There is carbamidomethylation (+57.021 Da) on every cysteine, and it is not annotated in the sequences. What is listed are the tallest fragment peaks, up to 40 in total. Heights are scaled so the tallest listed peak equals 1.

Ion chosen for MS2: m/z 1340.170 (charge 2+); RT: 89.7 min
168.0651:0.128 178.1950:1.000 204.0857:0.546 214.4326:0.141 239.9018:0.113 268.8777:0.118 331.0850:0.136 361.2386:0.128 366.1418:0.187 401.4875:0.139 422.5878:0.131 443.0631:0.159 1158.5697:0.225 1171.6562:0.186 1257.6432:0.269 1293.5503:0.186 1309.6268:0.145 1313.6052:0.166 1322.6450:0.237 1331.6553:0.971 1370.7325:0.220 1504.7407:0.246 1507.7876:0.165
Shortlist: {"QVMNTHFNSLHIVNTYGAFGSITK": "60%"}
Precursor neutral mass: 2678.325 Da
Peak labels: y3 at 361.2386, y11 at 1158.5697, y12 at 1257.6432, b11 at 1309.6268, p-17^2 at 1331.6553, y13 at 1370.7325, b13-17 at 1504.7407, y14 at 1507.7876

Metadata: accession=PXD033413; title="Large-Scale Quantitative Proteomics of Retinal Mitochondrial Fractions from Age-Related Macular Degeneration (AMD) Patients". The sample was sourced from Homo sapiens. Proteins were digested with trypsin. Instrument: Orbitrap Fusion Lumos.